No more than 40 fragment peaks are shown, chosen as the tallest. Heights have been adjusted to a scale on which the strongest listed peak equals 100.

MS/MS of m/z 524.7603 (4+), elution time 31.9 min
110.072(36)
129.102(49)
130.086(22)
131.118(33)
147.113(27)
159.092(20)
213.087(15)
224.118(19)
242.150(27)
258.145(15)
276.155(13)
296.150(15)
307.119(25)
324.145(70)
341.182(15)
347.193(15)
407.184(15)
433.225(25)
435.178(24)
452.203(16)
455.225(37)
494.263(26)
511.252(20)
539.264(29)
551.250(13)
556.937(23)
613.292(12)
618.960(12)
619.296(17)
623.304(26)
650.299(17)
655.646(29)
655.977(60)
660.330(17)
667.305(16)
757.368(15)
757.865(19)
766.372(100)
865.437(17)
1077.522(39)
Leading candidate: LQWHPDKNPDNKEFAEK
Probability: 0.99
Error: -0.1 ppm | From protein: DnaJ homolog subfamily B member 2 (DNAJB2, P25686) | Species: Homo sapiens | Measured neutral mass: 2095.012 Da
Peak labels: 110.07: H immonium; 129.10: y1-H2O; 130.09: y1-NH3; 147.11: y1; 159.09: W immonium; 213.09: PD internal; 242.15: b2; 258.15: y2-H2O; 276.16: y2; 296.15: WH-CO internal; 324.15: WH internal; 341.18: PDK internal; 347.19: y3; 433.23: y7++; 452.20: QWH internal; 455.23: PDKN internal; 494.26: y4; 511.25: y13+++; 539.26: y9++; 556.94: y14+++; 618.96: y15+++; 619.30: y15+++ isotope; 623.30: y5; 660.33: y11++; 667.31: PDKNPD internal; 757.37: y13-H2O++; 757.87: y13-NH3++; 766.37: y13++; 865.44: y7; 1077.52: y9

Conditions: Sample organism: Homo sapiens. Dissociation method: HCD.